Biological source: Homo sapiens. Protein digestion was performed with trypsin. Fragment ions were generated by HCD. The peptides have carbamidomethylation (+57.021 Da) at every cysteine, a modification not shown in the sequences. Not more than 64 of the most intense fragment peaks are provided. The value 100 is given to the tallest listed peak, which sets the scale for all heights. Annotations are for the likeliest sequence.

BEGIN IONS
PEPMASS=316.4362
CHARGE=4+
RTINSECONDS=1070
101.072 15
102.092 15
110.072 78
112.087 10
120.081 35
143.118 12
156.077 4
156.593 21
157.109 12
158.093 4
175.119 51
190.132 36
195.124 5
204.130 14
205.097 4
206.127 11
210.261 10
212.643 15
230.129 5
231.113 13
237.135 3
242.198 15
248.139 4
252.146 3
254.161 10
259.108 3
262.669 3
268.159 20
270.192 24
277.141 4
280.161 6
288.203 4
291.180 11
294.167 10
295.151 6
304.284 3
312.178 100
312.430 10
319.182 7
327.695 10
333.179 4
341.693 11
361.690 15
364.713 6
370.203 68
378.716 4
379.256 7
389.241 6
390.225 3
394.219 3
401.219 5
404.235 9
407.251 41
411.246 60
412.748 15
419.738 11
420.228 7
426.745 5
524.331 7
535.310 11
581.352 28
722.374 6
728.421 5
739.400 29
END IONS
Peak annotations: 101.07 [imm. Q]; 110.07 [imm. H]; 112.09 [imm. R-NH3]; 120.08 [imm. F]; 156.59 [y2++]; 157.11 [y1-H2O+]; 158.09 [y1-NH3+]; 175.12 [y1+]; 195.12 [b3-H2O++]; 204.13 [b3++]; 205.10 [int FG]; 206.13 [y3++]; 237.14 [int VH]; 242.20 [a2+]; 262.67 [y4++]; 268.16 [b4++]; 270.19 [b2+]; 291.18 [y5++]; 294.17 [y2-H2O+]; 295.15 [y2-NH3+]; 312.18 [y2+]; 333.18 [b5-NH3++]; 341.69 [b5++]; 361.69 [b6-NH3++]; 364.71 [y6++]; 370.20 [b6++]; 379.26 [a3+]; 389.24 [b3-H2O+]; 390.23 [b3-NH3+]; 394.22 [y3-NH3+]; 407.25 [b3+]; 411.25 [y3+]; 420.23 [y7-NH3++]; 426.75 [b7++]; 524.33 [y4+]; 535.31 [b4+]; 581.35 [y5+]; 722.37 [b6-NH3+]; 728.42 [y6+]; 739.40 [b6+]
Best hit: RIHQFGIVHR
Est. probability: 0.99
Formula: C57H91N21O12; Theoretical neutral mass: 1261.7156 Da; Precursor error: +0.1 ppm; Protein: Cell division cycle 7-related protein kinase (CDC7, O00311); Protein positions: 167-176; Protein's organism: Homo sapiens; Observed mass: 1261.716 Da